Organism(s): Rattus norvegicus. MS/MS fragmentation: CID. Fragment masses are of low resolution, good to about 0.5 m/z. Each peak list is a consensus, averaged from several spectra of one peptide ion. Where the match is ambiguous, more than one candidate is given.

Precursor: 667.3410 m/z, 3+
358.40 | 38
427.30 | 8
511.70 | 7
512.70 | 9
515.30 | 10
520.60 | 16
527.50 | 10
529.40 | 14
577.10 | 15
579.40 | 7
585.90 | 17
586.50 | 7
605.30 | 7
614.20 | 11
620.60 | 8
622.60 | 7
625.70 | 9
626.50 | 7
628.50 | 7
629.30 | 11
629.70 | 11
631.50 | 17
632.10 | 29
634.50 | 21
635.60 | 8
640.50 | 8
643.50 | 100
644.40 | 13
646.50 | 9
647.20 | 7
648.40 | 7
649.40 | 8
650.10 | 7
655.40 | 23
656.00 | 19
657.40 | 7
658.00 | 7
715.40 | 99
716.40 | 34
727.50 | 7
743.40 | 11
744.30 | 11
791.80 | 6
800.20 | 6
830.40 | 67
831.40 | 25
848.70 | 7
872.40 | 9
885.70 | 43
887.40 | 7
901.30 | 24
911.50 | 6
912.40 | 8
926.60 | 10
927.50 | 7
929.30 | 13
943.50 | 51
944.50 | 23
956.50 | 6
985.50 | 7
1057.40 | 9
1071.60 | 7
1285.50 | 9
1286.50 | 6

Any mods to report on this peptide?
No modification to report.

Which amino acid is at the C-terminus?
Lysine (K).

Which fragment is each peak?
358.40 y7++, 427.30 b5, 527.50 y10-H2O++, 529.40 b10++, 585.90 b11++, 628.50 b7, 629.30 y11++, 634.50 b12-H2O++, 643.50 b12++, 715.40 y7, 716.40 y7 isotope, 727.50 b14++, 743.40 b8, 744.30 y13++, 791.80 b15++, 830.40 y8, 831.40 y8 isotope, 848.70 b16++, 911.50 b9-H2O, 929.30 b9, 943.50 y9, 944.50 y9 isotope, 1057.40 b10, 1071.60 y10, 1285.50 b12, 1286.50 b12 isotope

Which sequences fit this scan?
#1 GKLGASNDWQLDPAELASK (prob. 0.99)

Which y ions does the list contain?
y7, y8, y9, y10, y11 and y13.

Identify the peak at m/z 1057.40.
m/z 1057.40 = b10; the first 10 residues (GKLGASNDWQ), charge 1+.